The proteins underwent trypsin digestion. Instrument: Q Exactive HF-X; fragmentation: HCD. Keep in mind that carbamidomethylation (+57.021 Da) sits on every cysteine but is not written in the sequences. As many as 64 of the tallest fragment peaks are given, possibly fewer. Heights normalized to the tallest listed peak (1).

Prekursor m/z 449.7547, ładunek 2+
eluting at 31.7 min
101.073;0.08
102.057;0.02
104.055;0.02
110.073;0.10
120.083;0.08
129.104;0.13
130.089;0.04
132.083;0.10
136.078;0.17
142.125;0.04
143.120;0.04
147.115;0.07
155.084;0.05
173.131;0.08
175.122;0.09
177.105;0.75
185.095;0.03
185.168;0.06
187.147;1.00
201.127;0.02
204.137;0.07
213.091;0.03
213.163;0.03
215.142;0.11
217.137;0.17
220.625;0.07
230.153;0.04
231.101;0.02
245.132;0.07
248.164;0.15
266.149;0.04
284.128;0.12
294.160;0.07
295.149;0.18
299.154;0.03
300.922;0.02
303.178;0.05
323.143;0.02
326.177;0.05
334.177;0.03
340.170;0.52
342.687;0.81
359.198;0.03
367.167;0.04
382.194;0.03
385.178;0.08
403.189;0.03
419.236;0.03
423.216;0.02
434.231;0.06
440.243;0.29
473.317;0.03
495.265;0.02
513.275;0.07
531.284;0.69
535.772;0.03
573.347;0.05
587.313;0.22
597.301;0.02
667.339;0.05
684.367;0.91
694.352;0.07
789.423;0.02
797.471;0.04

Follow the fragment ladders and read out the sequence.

Precursor m/z 449.7547, charge 2+, neutral mass 897.495 Da.

The y ladder begins at 19.018 (water plus a proton) and is read from the C-terminus:
y1 175.122: +156.104 = R
y2 303.178: +128.056 = Q
y3 440.243: +137.065 = H
y4 587.313: +147.070 = F
y5 684.367: +97.054 = P
From the last y ion to the whole peptide (MH+): 214.14 = possibly L/I + T (order not shown)

These singly charged ions give only part of the sequence: <gap 214.14>PFHQR.

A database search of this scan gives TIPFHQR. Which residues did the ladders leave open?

214.14 = TI (calculated 214.132)
Total: 897.482 Da calculated, 897.495 Da from the precursor.

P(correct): 0.98
Peak assignments:
- 101.07: imm Q
- 110.07: imm H
- 120.08: imm F
- 175.12: y1
- 187.15: a2
- 215.14: b2
- 217.14: int. PF-CO
- 245.13: int. PF
- 294.16: y4^2
- 303.18: y2
- 334.18: y5-NH3^2
- 342.69: y5^2
- 382.19: int. PFH
- 423.22: y3-NH3
- 440.24: y3
- 587.31: y4
- 667.34: y5-NH3
- 684.37: y5